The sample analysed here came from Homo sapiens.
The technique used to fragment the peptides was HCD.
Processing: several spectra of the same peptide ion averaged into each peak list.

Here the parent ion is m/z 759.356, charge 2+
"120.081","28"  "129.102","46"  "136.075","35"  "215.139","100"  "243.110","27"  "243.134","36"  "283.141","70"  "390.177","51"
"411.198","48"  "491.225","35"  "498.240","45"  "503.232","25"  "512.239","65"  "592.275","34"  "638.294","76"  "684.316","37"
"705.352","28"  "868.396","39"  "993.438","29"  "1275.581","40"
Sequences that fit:
1) LEPGQQC[Carbamidomethyl]LTTHAY 99%
Molecular formula: C65H100N18O22S | Calculated mass: 1516.6980 Da | From protein: Lymphocyte antigen 6 complex locus protein G6c (LY6G6C, O95867) | Residues: 41-53 | Species: Homo sapiens | Order taken from the database: L1-E2, P3-Q5, Q6-C7, H11-Y13
Fragment matches:
"120.081","28"[?]  "129.102","46"[?]  "136.075","35"[immonium Y]  "215.139","100"[a2]  "243.110","27"[?]  "243.134","36"[b2]  "283.141","70"[internal PGQ]  "390.177","51"[y3]
"411.198","48"[internal PGQQ]  "491.225","35"[y4]  "498.240","45"[?]  "503.232","25"[internal QC[Carbamidomethyl]LT]  "512.239","65"[?]  "592.275","34"[y5]  "638.294","76"[y11 2+]  "684.316","37"[internal PGQQC[Carbamidomethyl]L]
"705.352","28"[y6]  "868.396","39"[?]  "993.438","29"[y8]  "1275.581","40"[y11]